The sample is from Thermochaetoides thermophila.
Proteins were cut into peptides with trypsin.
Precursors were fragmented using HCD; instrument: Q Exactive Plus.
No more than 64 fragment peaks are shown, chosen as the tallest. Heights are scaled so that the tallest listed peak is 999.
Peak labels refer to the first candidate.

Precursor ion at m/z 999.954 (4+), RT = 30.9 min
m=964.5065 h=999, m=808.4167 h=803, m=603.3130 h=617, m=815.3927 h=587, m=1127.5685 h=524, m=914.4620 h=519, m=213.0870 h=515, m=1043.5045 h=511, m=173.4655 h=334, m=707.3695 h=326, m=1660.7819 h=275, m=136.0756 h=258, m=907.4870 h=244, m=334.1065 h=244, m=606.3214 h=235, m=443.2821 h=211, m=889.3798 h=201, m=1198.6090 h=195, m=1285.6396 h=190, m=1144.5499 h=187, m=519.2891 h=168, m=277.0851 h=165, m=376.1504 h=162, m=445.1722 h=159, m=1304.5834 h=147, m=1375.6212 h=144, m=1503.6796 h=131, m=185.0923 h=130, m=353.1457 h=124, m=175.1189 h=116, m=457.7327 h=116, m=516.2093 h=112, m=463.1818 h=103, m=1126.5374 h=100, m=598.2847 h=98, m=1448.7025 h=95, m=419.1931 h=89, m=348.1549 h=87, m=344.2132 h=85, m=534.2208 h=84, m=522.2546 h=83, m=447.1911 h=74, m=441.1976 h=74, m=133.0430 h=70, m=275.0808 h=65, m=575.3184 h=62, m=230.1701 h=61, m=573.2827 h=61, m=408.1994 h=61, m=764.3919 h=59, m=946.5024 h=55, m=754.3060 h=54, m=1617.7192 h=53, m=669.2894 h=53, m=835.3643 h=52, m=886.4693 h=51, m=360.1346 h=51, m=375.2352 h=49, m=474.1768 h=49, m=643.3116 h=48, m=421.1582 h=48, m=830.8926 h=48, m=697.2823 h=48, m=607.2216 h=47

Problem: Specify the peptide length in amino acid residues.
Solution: Length: 34 residues.

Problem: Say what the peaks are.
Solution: {"133.0430": "C(cam) immonium", "136.0756": "Y immonium", "175.1189": "y(1)+", "185.0923": "internal PD-CO", "213.0870": "internal PD", "230.1701": "whole tag", "275.0808": "internal NC[Carbamidomethyl]", "277.0851": "internal M[Oxidation]E", "334.1065": "internal M[Oxidation]EG", "344.2132": "b(1)+", "360.1346": "internal C[Carbamidomethyl]AQ", "375.2352": "y(3)+", "376.1504": "internal PDY", "421.1582": "internal C[Carbamidomethyl]IM[Oxidation]", "441.1976": "internal PDVE", "443.2821": "b(2)+", "447.1911": "internal IM[Oxidation]EG", "463.1818": "internal PDYS", "474.1768": "internal C[Carbamidomethyl]AQN", "519.2891": "y(5)+", "534.2208": "internal PDYSA", "575.3184": "a(3)+", "603.3130": "b(3)+", "606.3214": "y(6)+", "697.2823": "internal PDYSAY", "707.3695": "y(7)+", "808.4167": "y(8)+", "815.3927": "b(5)+", "830.8926": "y(16)++", "886.4693": "a(6)+", "889.3798": "y(32)++++", "907.4870": "y(9)+", "914.4620": "b(6)+", "946.5024": "y(10)-H2O+", "964.5065": "y(10)+", "1043.5045": "b(7)+", "1126.5374": "b(8)-H2O+", "1127.5685": "y(11)+", "1144.5499": "b(8)+", "1198.6090": "y(12)+", "1285.6396": "y(13)+", "1304.5834": "b(9)+", "1375.6212": "b(10)+", "1448.7025": "y(14)+", "1503.6796": "b(11)+", "1617.7192": "b(12)+", "1660.7819": "y(16)+"}

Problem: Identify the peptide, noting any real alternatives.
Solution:
#1 [TMT6plex]-NVC[Carbamidomethyl]PDVETC[Carbamidomethyl]AQNC[Carbamidomethyl]IM[Oxidation]EGIPDYSAYGVTTSGSSLR	99%